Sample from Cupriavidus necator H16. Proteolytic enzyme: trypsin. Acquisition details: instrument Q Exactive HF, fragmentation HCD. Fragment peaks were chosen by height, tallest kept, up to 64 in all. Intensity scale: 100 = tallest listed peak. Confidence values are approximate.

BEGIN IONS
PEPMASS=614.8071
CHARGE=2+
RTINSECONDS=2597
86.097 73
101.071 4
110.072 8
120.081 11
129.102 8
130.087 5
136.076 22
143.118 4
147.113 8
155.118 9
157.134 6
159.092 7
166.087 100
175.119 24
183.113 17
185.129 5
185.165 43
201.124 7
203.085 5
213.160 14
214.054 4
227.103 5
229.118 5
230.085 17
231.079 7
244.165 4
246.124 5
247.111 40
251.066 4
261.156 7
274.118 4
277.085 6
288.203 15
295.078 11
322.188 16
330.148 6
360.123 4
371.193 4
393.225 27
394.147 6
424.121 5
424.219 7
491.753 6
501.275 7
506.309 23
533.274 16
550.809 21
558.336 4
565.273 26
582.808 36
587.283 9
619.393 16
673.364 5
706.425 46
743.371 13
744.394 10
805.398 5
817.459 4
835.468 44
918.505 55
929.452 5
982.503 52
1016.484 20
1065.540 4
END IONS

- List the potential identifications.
  VM(+15.99)M(+15.99)ESLLAFR
Conf.: 99%

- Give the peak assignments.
  175.119 = y1, 322.188 = y2, 393.225 = y3, 506.309 = y4, 619.393 = y5, 706.425 = y6, 835.468 = y7, 982.503 = y8, 491.753 = y8 2+, 565.273 = y9 2+, 247.111 = b2, 394.147 = b3, 817.459 = y7-H2O, 918.505 = y8-CH4SO, 1065.540 = y9-CH4SO, 533.274 = y9-CH4SO 2+, 183.113 = b2-CH4SO, 330.148 = b3-CH4SO, 582.808 = parent-CH4SO 2+, 157.134 = int(LA-CO), 185.129 = int(LA), 201.124 = int(SL), 277.085 = int(M(+15.99)E), 295.078 = int(M(+15.99)M(+15.99)), 424.121 = int(M(+15.99)M(+15.99)E), 86.097 = imm(L/I), 120.081 = imm(F)

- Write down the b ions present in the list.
  b2 and b3.

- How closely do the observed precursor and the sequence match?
  With a calculated m/z of 614.8069, the error comes to +0.4 ppm.